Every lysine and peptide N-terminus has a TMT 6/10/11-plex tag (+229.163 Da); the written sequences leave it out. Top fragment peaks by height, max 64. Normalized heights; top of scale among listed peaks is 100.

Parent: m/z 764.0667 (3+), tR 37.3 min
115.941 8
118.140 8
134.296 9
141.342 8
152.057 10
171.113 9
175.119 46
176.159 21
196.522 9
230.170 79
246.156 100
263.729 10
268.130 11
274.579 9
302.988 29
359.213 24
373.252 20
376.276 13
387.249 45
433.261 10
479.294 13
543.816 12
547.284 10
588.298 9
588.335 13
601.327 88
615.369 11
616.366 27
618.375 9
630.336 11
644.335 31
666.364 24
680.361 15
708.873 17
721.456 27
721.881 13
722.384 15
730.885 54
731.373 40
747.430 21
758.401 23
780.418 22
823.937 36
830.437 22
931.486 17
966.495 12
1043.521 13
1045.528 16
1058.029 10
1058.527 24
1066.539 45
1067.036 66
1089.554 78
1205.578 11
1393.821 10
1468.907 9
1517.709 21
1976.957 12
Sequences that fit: {"EGKPSEDGTTVSPTAEAR": "secure"}
Modifications: only the fixed ones | Theoretical neutral mass: 2289.1854 Da | Mass error: -3.1 ppm | Matched intensity: 59% | Protein's organism: Equus caballus | Precursor neutral mass: 2289.178 Da | Order not shown by the fragments: G2-K3, P4-S5, G8-T9, T14-E16
Ions assigned:
  175.119 y1
  230.170 whole tag
  246.156 y2
  359.213 b1
  387.249 b3(2+)
  479.294 b5(2+)
  543.816 b6(2+)
  547.284 y5
  601.327 b7(2+)
  644.335 y6
  680.361 b9(2+)
  721.881 b10-18(2+)
  722.384 b10-18(2+)+i
  730.885 b10(2+)
  731.373 y7
  758.401 p-17(3+)
  780.418 b11(2+)
  823.937 b12(2+)
  830.437 y8
  931.486 y9
  966.495 y17(2+)
  1089.554 y11
  1517.709 y15

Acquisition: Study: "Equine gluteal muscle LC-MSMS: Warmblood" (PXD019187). Organism(s): Equus caballus. For digestion, trypsin was used. The mass spectrometer used for acquisition was Q Exactive HF.